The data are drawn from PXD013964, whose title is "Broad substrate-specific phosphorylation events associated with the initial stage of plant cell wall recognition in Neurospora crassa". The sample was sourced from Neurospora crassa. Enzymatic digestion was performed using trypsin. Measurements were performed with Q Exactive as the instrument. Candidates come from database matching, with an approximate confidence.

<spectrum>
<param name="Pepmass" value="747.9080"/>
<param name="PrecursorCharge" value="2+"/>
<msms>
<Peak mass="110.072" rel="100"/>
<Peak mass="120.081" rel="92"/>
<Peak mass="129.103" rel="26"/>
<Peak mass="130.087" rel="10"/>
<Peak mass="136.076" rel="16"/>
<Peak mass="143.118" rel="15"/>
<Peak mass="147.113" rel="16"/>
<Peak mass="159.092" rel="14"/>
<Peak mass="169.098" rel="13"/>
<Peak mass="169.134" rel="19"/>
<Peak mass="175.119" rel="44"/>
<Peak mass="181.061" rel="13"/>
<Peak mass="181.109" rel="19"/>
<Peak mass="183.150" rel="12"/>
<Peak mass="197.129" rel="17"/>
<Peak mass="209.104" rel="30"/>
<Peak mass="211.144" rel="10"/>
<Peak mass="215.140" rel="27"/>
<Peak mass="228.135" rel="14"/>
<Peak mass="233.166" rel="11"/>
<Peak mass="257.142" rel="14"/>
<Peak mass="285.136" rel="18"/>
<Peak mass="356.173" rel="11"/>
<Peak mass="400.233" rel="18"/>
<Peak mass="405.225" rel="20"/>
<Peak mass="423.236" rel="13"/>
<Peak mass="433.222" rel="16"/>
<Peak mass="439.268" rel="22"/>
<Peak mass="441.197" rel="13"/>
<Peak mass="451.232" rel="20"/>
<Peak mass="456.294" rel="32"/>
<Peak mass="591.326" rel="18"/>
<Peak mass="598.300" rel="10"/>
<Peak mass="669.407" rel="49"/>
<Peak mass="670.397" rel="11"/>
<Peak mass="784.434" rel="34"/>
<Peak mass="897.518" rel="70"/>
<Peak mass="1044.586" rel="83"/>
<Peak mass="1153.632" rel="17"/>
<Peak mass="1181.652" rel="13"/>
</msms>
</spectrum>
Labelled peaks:
y1 175.119
y4 456.294
y6 669.407
y7 784.434
y8 897.518
y9 1044.586
y10 1181.652
y10 2+ 591.326
b4 451.232
b5 598.300
y4-NH3 439.268
b4-H2O 433.222
a2 215.140
a4 423.236
int PA 169.098
int VP-CO 169.134
int AH-CO 181.109
int VP 197.129
int AH 209.104
int HF-CO 257.142
int HF 285.136
int AHF 356.173
Imm-H 110.072
Imm-F 120.081
ID: EIAHFLDNVPALR, very high
Modifications: none | Monoisotopic mass: 1493.7991 Da | Explained intensity: 77% | Protein match: Mannose-6-phosphate isomerase (103E1.170, Q870Y1) | Protein positions: 155-167